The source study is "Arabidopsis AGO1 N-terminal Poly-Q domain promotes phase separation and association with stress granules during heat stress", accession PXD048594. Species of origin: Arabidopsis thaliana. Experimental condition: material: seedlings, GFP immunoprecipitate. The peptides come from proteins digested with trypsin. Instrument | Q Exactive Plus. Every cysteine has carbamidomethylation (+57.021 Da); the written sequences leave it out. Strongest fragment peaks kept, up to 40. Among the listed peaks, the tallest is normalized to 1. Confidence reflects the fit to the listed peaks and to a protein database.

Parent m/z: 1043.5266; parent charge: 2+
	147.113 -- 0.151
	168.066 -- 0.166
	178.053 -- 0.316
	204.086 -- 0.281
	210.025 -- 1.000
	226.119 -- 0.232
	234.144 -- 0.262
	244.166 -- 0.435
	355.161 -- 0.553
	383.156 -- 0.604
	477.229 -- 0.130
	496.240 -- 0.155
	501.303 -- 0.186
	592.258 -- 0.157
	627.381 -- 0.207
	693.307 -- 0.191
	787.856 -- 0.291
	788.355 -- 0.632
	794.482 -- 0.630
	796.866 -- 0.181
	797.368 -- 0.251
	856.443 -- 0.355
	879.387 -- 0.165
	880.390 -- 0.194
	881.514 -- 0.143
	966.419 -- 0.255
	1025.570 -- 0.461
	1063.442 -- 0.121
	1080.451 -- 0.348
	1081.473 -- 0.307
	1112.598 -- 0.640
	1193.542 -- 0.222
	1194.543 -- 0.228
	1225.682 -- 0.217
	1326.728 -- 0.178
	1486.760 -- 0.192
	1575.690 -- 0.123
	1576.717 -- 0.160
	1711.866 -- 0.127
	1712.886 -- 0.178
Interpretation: LSSSPQCTLSGSSPPVGSLPK
How sure: confident
Modified residues: only the fixed ones
Chemical formula: C88H148N24O32S
Calculated monoisotopic mass: 2085.0412 Da
Precursor mass error: -1.2 ppm
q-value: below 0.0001
Measured neutral mass: 2085.039 Da
Stretches of unproven order: L1-S4, P5-Q6, G11-S12, P14-V16, G17-L19
Peak annotations: y1+ = 147.113, y2+ = 244.166, y5+ = 501.303, y8+ = 794.482, y17++ = 856.443, y9+ = 881.514, y11+ = 1025.570, y12+ = 1112.598, y13+ = 1225.682, y14+ = 1326.728, y15+ = 1486.760, y17+ = 1711.866